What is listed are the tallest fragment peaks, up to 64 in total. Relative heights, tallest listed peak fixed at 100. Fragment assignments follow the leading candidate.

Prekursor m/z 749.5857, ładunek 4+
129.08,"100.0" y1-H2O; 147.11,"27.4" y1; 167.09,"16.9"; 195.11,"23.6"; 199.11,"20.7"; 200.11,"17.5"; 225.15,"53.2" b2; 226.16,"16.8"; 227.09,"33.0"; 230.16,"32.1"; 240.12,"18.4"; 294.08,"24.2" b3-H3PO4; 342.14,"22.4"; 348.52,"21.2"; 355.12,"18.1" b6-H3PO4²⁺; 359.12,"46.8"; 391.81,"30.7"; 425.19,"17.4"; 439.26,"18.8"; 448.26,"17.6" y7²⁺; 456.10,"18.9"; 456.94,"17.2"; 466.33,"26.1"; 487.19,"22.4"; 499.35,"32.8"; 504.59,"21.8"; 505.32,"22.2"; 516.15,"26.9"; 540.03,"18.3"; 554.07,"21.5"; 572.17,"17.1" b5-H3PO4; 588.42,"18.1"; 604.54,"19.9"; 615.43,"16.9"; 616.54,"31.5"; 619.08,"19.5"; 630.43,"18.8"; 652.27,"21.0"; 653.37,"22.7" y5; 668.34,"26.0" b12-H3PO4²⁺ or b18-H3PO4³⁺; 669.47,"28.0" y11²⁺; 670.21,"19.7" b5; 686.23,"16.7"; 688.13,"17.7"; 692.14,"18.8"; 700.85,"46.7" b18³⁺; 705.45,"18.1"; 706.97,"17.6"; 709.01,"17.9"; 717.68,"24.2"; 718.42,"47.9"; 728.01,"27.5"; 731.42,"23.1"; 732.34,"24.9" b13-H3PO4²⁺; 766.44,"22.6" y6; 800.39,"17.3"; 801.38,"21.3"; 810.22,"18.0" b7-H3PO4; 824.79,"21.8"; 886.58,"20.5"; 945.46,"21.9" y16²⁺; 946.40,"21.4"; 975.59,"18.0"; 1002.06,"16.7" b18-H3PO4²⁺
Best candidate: SHS[+79.9663]PT[+79.9663]HTPTPETKPPTEDELHQQIK (50%); else SHS[+79.9663]PTHT[+79.9663]PTPETKPPTEDELHQQIK (30%); else SHS[+79.9663]PTHTPT[+79.9663]PETKPPTEDELHQQIK (15%)
These differ only in where the modification sits.
Protein match: Regulator of G-protein signaling 7 (Rgs7, O54829); Location: 239-263; Taxon: Mus musculus; Neutral mass: 2994.314 Da

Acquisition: Source species: Mus musculus. Which instrument? Orbitrap Fusion Lumos. Expect fragment mass errors of up to 0.5 m/z.